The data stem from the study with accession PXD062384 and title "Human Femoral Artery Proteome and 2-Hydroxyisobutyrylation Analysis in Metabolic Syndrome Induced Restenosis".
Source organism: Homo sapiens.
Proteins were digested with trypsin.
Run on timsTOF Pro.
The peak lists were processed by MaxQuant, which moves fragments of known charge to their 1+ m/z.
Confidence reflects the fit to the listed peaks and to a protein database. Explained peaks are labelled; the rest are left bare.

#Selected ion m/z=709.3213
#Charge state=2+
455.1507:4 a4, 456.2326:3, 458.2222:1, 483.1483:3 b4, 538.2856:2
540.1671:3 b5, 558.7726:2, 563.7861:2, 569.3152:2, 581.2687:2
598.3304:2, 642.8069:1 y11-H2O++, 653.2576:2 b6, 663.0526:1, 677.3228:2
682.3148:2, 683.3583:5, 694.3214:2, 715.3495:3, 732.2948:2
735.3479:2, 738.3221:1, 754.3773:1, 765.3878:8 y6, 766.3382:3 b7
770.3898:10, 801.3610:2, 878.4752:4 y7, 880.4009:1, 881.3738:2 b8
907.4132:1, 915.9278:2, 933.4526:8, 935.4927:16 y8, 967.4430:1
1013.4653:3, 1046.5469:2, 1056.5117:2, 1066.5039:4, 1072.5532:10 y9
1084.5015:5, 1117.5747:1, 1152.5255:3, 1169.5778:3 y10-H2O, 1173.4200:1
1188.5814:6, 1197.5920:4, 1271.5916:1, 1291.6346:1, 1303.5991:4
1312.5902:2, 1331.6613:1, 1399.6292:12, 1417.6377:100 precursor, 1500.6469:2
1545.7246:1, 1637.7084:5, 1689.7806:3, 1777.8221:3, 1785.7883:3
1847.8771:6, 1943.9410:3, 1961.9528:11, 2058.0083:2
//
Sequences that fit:
1) DDDHGILDQFSR (confidence 99%)
PTMs: none; Elemental formula: C59H88N18O23; Mass error: +0.8 ppm; Intensity explained: 50%; Cleavages seen: 6 of 11; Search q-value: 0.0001; Protein: PALM2-AKAP2 fusion protein (PALM2AKAP2, Q9Y2D5); Residues: 680-691; Organism: Homo sapiens; Observed mass: 1416.628 Da; Residues whose order the peaks leave open: Q9-R12